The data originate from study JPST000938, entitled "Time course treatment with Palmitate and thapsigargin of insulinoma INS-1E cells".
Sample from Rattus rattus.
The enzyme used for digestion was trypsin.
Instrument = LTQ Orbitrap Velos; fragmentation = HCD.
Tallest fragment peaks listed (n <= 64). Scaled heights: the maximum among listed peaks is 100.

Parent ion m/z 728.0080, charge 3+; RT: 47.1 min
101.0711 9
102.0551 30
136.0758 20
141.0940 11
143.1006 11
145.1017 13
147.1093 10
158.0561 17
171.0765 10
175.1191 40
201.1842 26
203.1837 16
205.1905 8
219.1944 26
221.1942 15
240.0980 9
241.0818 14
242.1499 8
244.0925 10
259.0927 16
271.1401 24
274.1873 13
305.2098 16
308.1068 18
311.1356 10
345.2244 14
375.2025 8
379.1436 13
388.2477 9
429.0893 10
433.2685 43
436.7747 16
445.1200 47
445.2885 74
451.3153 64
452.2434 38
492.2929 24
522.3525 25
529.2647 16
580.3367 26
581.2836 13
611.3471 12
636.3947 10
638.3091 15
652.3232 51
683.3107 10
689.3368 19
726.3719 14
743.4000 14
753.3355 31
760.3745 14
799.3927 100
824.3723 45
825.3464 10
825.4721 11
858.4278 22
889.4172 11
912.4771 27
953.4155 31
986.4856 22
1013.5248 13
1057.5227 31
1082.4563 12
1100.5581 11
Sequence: (itraq8)-M(ox)EGN(deam)AEESTLFC(cam)FAVR - very high
Mods: an iTRAQ 8-plex tag on the N-terminus, oxidation on M1, deamidation on N4 and carbamidomethylation on C12
Molecular formula: C86[13C]7H144N23[15N]O32S2
Calculated monoisotopic mass: 2181.0025 Da
Bonds covered: 15 of 15
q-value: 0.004
Source protein: Clathrin heavy chain 1 (Cltc, P11442)
Residues: 206-221
Observed mass: 2181.002 Da
Residues the ladder does not order: none
Peak identities: 102.0551 -> imm E, 175.1191 -> y1, 244.0925 -> GN(deam)A internal, 274.1873 -> y2, 305.2098 -> intact tag, 345.2244 -> y3, 379.1436 -> C(cam)FA internal, 452.2434 -> b1, 492.2929 -> y4, 581.2836 -> b2, 638.3091 -> b3, 652.3232 -> y5, 689.3368 -> b4-CH4SO, 753.3355 -> b4, 760.3745 -> b5-CH4SO, 799.3927 -> y6, 824.3723 -> b5, 889.4172 -> b6-CH4SO, 912.4771 -> y7, 953.4155 -> b6, 1013.5248 -> y8, 1082.4563 -> b7, 1100.5581 -> y9